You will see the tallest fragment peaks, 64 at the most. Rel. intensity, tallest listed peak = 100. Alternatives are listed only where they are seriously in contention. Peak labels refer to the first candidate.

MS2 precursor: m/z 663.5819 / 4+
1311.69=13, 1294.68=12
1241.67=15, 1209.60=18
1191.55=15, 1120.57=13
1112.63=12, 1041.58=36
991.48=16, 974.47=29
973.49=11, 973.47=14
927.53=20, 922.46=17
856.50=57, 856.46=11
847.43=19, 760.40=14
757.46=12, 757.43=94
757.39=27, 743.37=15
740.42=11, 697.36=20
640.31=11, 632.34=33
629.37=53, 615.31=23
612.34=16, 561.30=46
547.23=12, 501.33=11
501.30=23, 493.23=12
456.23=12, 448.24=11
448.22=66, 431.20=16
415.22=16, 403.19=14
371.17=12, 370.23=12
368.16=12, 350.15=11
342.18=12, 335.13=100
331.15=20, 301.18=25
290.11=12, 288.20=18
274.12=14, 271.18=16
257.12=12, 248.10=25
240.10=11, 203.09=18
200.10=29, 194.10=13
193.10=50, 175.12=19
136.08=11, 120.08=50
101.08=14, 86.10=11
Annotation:
m/z 175.12: y1 +R
m/z 288.20: y2 +L
m/z 629.37: y5 +QNV
m/z 757.43: y6 +Q
m/z 856.50: y7 +V
m/z 927.53: y8 +A
m/z 1041.58: y9 +N
m/z 1112.63: y10 +A
m/z 1311.69: y12 +AQ
m/z 757.39: y14^2 +AM
m/z 335.13: b2 +[+57.0215]-YN
m/z 448.22: b3 +I
m/z 561.30: b4 +L
m/z 632.34: b5 +A
m/z 760.40: b6 +Q
m/z 847.43: b7 +S
m/z 991.48: b9 +GS
m/z 1209.60: b11 +FA
m/z 612.34: y5-NH3
m/z 1294.68: y12-NH3
m/z 615.31: b5-NH3
m/z 743.37: b6-NH3
m/z 973.47: b9-H2O
m/z 974.47: b9-NH3
m/z 193.10: a1
m/z 200.10: int AQ
m/z 342.18: int QNV
m/z 194.10: a1+i
Likeliest peptide: [+57.0215]-YNILAQSGSFAMAQANAVQQNVLR - 0.75
Measured neutral mass: 2650.298 Da

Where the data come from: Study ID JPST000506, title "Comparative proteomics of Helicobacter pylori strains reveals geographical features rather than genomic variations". The sample: organism: Helicobacter pylori. The enzyme used for digestion was trypsin.